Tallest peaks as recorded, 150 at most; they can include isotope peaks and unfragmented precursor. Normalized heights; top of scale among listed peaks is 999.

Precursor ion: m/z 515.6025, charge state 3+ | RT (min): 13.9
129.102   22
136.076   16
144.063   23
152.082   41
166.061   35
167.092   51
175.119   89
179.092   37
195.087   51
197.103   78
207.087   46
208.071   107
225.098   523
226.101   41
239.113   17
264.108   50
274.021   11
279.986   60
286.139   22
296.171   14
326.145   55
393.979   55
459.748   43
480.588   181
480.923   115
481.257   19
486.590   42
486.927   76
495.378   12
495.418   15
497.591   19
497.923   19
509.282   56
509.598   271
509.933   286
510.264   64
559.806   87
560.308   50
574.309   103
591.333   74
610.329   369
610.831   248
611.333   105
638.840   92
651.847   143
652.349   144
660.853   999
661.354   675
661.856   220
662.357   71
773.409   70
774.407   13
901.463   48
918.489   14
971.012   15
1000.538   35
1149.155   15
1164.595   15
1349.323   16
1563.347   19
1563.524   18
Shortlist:
  SHTTTVQQAPYRR (99%)
Theoretical neutral mass: 1543.7855 Da | Mass error: +0.1 ppm | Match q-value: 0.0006 | From protein: Cilia- and flagella-associated protein 91 (SS50377_13247, V6LPY8) | Organism: Spironucleus salmonicida
Matched peaks:
175.12,y1
591.33,y4
296.17,y4^2
918.49,y7
459.75,y7^2
509.28,y8^2
559.81,y9^2
610.33,y10^2
660.85,y11^2
486.59,y12^3
225.10,b2
326.15,b3
574.31,y4-NH3
773.41,y6-NH3
901.46,y7-NH3
1000.54,y8-NH3
651.85,y11-H2O^2
207.09,b2-H2O
197.10,a2
509.60,p-H2O^3
239.11,internal HT
136.08,immonium Y
226.10,b2 iso1
509.93,p-H2O^3 iso1
510.26,p-H2O^3 iso2
560.31,y9^2 iso1
610.83,y10^2 iso1
611.33,y10^2 iso2
652.35,y11-H2O^2 iso1
661.35,y11^2 iso1
661.86,y11^2 iso2
662.36,y11^2 iso3
774.41,y6-NH3 iso1

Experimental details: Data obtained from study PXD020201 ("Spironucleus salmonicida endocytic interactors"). In terms of species, the sample is from Spironucleus salmonicida. The study looks at the endocytic system of Giardia lamblia and related metamonads, including clathrin heavy chain (CHC) and light chain across lineages. For Spironucleus salmonicida, HA-tagged CHC interactors were identified by native (non-cross-linked) co-immunoprecipitation, with co-IPs from non-transgenic wild-type parasites as controls. Proteins were subjected to digestion with trypsin. The measurements were made on Orbitrap Fusion Lumos.